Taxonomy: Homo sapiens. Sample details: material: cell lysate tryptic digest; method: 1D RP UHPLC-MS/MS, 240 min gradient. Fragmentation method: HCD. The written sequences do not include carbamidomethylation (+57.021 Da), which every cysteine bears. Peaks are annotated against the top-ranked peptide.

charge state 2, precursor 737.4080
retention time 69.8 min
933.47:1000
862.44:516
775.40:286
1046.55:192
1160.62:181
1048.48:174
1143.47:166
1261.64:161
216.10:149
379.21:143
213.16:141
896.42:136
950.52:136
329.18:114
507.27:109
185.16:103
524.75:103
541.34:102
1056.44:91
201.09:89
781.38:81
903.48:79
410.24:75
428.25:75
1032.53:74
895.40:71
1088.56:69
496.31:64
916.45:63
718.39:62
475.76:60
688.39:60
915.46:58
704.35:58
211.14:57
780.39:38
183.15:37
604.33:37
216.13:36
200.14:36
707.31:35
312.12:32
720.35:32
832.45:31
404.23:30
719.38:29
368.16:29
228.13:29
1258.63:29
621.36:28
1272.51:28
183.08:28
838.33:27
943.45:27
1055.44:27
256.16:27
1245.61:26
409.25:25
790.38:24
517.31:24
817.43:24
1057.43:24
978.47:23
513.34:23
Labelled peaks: [(185.16, "a2"), (200.14, "internal NI-28"), (213.16, "b2"), (216.10, "internal TN"), (228.13, "internal NI"), (329.18, "internal LTN"), (379.21, "y7-18(2+)"), (404.23, "y3"), (410.24, "b4-18"), (428.25, "b4"), (513.34, "a5"), (517.31, "y4"), (541.34, "b5"), (604.33, "y5"), (718.39, "y6"), (775.40, "y7"), (862.44, "y8"), (915.46, "y9-18"), (916.45, "y9-17"), (933.47, "y9"), (1046.55, "y10"), (1160.62, "y11"), (1261.64, "y12")]
Peptide matches:
#1 VLTNIASGNSLQTR 99%
Mods: none
Calculated monoisotopic mass: 1472.7947 Da
Precursor error: +4.6 ppm
Share of listed intensity explained: 61%
Protein: Importin subunit alpha-5 (KPNA1, P52294)
Organism: Homo sapiens
Neutral mass: 1472.801 Da